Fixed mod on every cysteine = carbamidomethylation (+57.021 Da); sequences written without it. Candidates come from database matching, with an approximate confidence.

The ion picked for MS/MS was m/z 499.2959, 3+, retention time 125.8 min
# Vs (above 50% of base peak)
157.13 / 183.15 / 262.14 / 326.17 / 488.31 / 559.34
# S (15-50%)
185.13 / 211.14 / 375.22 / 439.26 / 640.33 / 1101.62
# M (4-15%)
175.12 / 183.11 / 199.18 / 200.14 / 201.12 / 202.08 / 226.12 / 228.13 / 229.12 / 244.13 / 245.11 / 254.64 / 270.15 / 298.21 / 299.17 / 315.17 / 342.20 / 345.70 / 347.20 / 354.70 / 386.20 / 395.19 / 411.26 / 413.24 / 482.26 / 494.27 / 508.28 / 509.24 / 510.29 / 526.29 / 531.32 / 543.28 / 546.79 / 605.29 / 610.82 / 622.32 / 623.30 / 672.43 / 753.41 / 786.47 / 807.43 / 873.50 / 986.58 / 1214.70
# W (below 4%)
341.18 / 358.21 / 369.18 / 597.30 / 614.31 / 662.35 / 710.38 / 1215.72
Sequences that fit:
#1 ALPIDLSNLALLDK: 99%
Chemical formula: C68H118N16O21; Theoretical neutral mass: 1494.8657 Da; Precursor error: +0.1 ppm; Intensity explained: 79%; Cleavages seen: 11 of 13; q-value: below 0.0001; Protein: Large ribosomal subunit protein uL24 (rplX, Q5LW47); Protein's organism: Ruegeria pomeroyi; Residues the ladder does not order: A1-L2, D13-K14
Peaks accounted for:
y2+: 262.14
y3+: 375.22
y4+: 488.31
y5+: 559.34
y6+: 672.43
y7+: 786.47
y8+: 873.50
y10+: 1101.62
y11+: 1214.70
b2+: 185.13
b5+: 510.29
y2-H2O+: 244.13
y2-NH3+: 245.11
b8-NH3+: 807.43
a2+: 157.13
internal LS-H2O: 183.11
internal LP-CO: 183.15
internal NL-CO: 200.14
internal LS: 201.12
internal SN: 202.08
internal LP: 211.14
internal NL: 228.13
internal ID: 229.12
internal LAL: 298.21
internal NLA: 299.17
internal LSN: 315.17
internal PID: 326.17
internal IDL: 342.20
internal SNLA: 386.20
internal LPID: 439.26
internal PIDLS: 526.29
internal PIDLSN: 640.33

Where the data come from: The study covers Alteromonas macleodii and Ruegeria pomeroyi DSS-3. Recorded for this sample: strain: DSS-3; material: cells; medium: glucose + acetate. Enzyme used for proteolysis: trypsin. MS used: Orbitrap Fusion.